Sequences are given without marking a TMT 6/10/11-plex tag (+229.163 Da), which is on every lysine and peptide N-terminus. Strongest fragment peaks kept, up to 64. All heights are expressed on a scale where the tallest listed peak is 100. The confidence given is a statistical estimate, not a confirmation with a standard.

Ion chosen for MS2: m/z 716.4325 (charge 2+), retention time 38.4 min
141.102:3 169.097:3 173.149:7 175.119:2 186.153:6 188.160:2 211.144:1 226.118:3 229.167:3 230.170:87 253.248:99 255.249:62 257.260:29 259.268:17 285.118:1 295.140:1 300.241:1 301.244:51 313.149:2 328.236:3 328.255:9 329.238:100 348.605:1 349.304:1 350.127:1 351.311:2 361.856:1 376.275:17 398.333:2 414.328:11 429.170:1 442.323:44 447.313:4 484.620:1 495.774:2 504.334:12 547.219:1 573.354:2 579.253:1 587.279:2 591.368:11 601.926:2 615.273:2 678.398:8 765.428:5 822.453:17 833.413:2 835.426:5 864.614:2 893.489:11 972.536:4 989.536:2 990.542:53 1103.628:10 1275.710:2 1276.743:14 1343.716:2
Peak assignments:
mz,ion
141.102,int PA-CO
169.097,int PA
211.144,int IP
226.118,int PAG
230.170,tag ion
301.244,a(1)
313.149,int PAGS
329.238,b(1)
376.275,y(1)
414.328,a(2)
442.323,b(2)
447.313,y(2)
495.774,y(9) 2+
504.334,y(3)
573.354,y(4)-H2O
591.368,y(4)
678.398,y(5)
765.428,y(6)
822.453,y(7)
893.489,y(8)
972.536,y(9)-H2O
990.542,y(9)
1103.628,y(10)
Suggested sequence: VIPAGSSSGAK, high
PTMs: only the fixed ones
Calculated monoisotopic mass: 1430.8499 Da
Precursor mass error: +0.4 ppm
Share of listed intensity explained: 61%
Bond coverage: 10 of 10
Precursor neutral mass: 1430.850 Da
Order not shown by the fragments: none

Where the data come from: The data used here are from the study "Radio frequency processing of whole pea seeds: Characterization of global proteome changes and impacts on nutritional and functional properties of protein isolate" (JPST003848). Sample species: Lathyrus oleraceus subsp. oleraceus. Conditions of this sample: material: seed protein isolate. Enzyme used for proteolysis: trypsin. The spectra were recorded on Q Exactive.